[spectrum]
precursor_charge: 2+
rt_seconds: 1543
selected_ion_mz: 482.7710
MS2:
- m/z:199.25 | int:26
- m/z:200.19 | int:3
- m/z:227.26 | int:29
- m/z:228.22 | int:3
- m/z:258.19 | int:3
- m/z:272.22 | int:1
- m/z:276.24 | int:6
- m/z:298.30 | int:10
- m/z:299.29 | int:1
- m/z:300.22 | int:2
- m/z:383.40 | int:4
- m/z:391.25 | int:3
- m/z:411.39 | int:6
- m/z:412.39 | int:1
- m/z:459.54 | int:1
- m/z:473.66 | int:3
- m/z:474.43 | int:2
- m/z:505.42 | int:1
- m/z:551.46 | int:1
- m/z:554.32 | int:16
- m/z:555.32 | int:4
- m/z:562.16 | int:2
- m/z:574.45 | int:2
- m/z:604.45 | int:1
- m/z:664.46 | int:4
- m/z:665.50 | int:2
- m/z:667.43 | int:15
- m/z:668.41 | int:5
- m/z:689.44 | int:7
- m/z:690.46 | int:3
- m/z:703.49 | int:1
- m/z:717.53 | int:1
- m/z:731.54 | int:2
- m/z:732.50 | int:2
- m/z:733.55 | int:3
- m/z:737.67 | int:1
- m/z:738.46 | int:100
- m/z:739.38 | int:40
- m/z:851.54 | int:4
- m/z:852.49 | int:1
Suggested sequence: LLALYDEK
P(correct): 0.99
Alternatives: none
PTMs: none | Chemical formula: C45H73N9O14 | Mass error: -0.3 ppm | Matched intensity: 88% | Bonds covered: 6 of 7 | Protein: 1-(5-phosphoribosyl)-5-[(5-phosphoribosylamino)methylideneamino] imidazole-4-carboxamide isomerase (hisA, A0ABT5US75) | Species: Eubacterium limosum | Order not fixed by the main ion series: E7-K8
Fragment annotation:
- 276.24: y2+
- 391.25: y3+
- 554.32: y4+
- 667.43: y5+
- 738.46: y6+
- 851.54: y7+
- 227.26: b2+
- 298.30: b3+
- 411.39: b4+
- 574.45: b5+
- 689.44: b6+
- 258.19: y2-H2O+
- 199.25: a2+
- 383.40: a4+
- 412.39: b4+ iso1
- 555.32: y4+ iso1
- 668.41: y5+ iso1
- 690.46: b6+ iso1
- 739.38: y6+ iso1
- 852.49: y7+ iso1

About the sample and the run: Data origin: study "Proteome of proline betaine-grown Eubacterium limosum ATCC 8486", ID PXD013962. This one is from Eubacterium limosum. Sample details: strain: ATCC 8486; material: cells; medium: defined medium with 50 mM proline betaine; treatment: growth substrate proline betaine. Digest: trypsin. The instrument used was Orbitrap Fusion. The fragment scans are low resolution (about ±0.5 m/z).